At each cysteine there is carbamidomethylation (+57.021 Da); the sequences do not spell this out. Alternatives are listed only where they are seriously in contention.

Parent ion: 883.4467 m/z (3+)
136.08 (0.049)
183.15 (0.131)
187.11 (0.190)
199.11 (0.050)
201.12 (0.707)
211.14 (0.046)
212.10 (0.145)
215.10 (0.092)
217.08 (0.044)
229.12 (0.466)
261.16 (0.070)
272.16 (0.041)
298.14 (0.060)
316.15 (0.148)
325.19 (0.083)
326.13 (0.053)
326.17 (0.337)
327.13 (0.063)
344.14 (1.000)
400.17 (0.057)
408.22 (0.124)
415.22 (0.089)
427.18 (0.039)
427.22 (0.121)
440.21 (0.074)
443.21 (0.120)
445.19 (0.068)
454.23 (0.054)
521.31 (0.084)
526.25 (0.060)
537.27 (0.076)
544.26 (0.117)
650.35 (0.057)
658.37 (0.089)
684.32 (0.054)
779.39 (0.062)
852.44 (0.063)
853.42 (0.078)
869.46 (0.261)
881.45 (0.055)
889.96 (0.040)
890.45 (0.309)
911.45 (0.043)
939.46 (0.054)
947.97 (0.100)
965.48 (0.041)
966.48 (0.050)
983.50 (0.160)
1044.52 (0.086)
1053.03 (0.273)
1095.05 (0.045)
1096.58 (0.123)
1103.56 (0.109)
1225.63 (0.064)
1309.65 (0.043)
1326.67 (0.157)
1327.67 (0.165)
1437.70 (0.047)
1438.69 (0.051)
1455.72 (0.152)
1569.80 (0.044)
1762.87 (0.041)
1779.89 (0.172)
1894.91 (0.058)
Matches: {"DLDVTPIDPNLQ(deam)TEINPNHLFNK": "90%"}
Mods: deamidation on Q12; Elemental formula: C117H182N30O40; Calculated monoisotopic mass: 2647.3130 Da; Bonds covered: 16 of 22; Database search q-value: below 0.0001; Observed mass: 2647.318 Da; Order not fixed by the main ion series: D1-L2, P6-I7, N10-L11, E14-I15, P17-N18, N22-K23
Interpreted peaks: 183.15 is internal PI-CO, 187.11 is internal DV-CO, 199.11 is internal TP, 201.12 is a2, 211.14 is internal PI, 212.10 is internal PN, 215.10 is internal DV, 229.12 is b2, 261.16 is y2, 316.15 is a3, 325.19 is internal PNL, 326.13 is b3-H2O, 326.17 is internal PID, 327.13 is internal DPN, 344.14 is b3, 408.22 is y3, 415.22 is a4, 427.22 is internal TPID, 440.21 is internal IDPN, 443.21 is b4, 454.23 is internal PNLQ(deam), 521.31 is y4, 526.25 is b5-H2O, 537.27 is internal PIDPN, 544.26 is b5, 650.35 is internal PIDPNL, 658.37 is y5, 684.32 is internal PNLQ(deam)TE, 852.44 is y7-NH3, 869.46 is y7, 881.45 is y15-H2O++, 890.45 is y15++, 939.46 is y16-NH3++, 947.97 is y16++, 966.48 is b9, 983.50 is y8, 1044.52 is y18-NH3++, 1053.03 is y18++, 1095.05 is y19-NH3++, 1103.56 is y19++, 1225.63 is y10, 1309.65 is y11-NH3, 1326.67 is y11, 1327.67 is y11 M+1, 1437.70 is y12-H2O, 1438.69 is y12-NH3, 1455.72 is y12, 1894.91 is y16

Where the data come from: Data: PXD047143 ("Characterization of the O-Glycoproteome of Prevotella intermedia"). Organism of origin: Prevotella intermedia ATCC 25611 = DSM 20706. Sample details: strain: ATCC 25611. Proteins were cut into peptides with trypsin. Run on Orbitrap Fusion Lumos.